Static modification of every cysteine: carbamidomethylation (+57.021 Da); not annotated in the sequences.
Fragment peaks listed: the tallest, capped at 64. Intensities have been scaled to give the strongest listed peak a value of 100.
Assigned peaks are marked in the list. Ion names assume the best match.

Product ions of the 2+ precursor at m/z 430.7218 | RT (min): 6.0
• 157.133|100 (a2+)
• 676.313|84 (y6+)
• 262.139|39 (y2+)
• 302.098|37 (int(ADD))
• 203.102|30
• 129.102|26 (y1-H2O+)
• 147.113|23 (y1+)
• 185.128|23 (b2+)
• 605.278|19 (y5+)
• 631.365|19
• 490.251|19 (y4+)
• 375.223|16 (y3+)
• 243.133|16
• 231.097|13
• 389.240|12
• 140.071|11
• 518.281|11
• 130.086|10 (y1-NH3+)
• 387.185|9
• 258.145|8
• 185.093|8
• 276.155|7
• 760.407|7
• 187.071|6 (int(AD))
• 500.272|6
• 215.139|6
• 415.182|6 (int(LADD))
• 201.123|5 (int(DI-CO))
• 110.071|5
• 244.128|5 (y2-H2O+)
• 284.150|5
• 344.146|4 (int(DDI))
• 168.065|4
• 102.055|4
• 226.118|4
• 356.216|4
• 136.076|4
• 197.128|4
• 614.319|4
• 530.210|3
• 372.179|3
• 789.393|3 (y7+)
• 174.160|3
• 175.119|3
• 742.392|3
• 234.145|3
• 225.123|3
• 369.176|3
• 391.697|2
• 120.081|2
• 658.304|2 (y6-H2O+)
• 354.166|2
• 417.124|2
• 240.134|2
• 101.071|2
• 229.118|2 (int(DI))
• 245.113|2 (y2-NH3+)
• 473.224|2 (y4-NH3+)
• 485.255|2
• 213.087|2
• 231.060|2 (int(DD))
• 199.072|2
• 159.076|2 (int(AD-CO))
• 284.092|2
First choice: ALADDIDK
Estimated probability: 99%
Close rivals: n/a
Formula: C36H61N9O15; Theoretical neutral mass: 859.4287 Da; Share of listed intensity explained: 64%; Backbone bonds with an ion: 7 of 7; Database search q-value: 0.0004

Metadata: The sample: material: cells. The proteins were cleaved with trypsin. Mass spectrometer used: Orbitrap Fusion Lumos.